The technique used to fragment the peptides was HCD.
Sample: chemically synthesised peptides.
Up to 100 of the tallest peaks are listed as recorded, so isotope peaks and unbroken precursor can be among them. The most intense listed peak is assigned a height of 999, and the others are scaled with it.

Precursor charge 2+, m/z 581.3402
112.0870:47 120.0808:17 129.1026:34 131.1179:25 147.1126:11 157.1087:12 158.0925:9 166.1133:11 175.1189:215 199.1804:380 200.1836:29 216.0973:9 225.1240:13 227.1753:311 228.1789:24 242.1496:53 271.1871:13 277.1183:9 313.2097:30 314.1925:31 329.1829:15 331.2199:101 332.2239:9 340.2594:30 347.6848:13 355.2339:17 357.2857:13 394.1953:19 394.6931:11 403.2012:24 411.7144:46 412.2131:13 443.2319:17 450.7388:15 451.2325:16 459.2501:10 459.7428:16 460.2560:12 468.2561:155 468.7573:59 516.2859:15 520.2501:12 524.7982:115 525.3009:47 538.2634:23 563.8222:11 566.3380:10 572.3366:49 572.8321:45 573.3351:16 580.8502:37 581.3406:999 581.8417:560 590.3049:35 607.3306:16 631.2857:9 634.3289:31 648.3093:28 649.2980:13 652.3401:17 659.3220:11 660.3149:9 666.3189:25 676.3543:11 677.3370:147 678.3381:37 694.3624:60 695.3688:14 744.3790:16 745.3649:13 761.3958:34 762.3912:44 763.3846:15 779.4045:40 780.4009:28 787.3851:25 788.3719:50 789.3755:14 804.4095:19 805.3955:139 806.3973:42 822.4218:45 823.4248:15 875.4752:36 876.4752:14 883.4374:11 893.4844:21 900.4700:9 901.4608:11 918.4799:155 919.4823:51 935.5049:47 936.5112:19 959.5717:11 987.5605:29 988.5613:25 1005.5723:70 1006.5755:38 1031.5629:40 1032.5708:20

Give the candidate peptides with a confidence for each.
LLLQSFERR
Confidence in the match: 0.99

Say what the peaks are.
112.0870 R-NH3 immonium, 120.0808 F immonium, 157.1087 y(1)-H2O, 158.0925 y(1)-NH3, 175.1189 y(1), 199.1804 a(2), 200.1836 a(2) isotope, 216.0973 QS internal, 227.1753 b(2), 228.1789 b(2) isotope, 242.1496 LQ internal, 277.1183 FE internal, 313.2097 y(2)-H2O, 314.1925 y(2)-NH3, 329.1829 LQS internal, 331.2199 y(2), 332.2239 y(2) isotope, 340.2594 b(3), 347.6848 y(5)^2+, 355.2339 LLQ internal, 403.2012 y(6)-NH3^2+, 411.7144 y(6)^2+, 412.2131 y(6)^2+ isotope, 443.2319 y(3)-NH3, 459.2501 y(7)-H2O^2+, 459.7428 y(7)-NH3^2+, 468.2561 y(7)^2+, 468.7573 y(7)^2+ isotope, 516.2859 y(8)-NH3^2+, 520.2501 SFER internal, 524.7982 y(8)^2+, 525.3009 y(8)^2+ isotope, 572.3366 precursor-H2O^2+, 581.3406 precursor^2+, 581.8417 precursor^2+ isotope, 590.3049 y(4)-NH3, 607.3306 y(4), 676.3543 y(5)-H2O, 677.3370 y(5)-NH3, 678.3381 y(5)-NH3 isotope, 694.3624 y(5), 695.3688 y(5) isotope, 804.4095 y(6)-H2O, 805.3955 y(6)-NH3, 806.3973 y(6)-NH3 isotope, 822.4218 y(6), 823.4248 y(6) isotope, 918.4799 y(7)-NH3, 919.4823 y(7)-NH3 isotope, 935.5049 y(7), 936.5112 y(7) isotope, 959.5717 a(8), 987.5605 b(8), 988.5613 b(8) isotope, 1031.5629 y(8)-NH3, 1032.5708 y(8)-NH3 isotope

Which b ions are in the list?
b2, b3 and b8.

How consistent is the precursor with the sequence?
Theoretical m/z 581.3406; mass error -0.6 ppm.

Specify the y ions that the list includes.
y1, y2, y4, y5, y6, y7 and y8.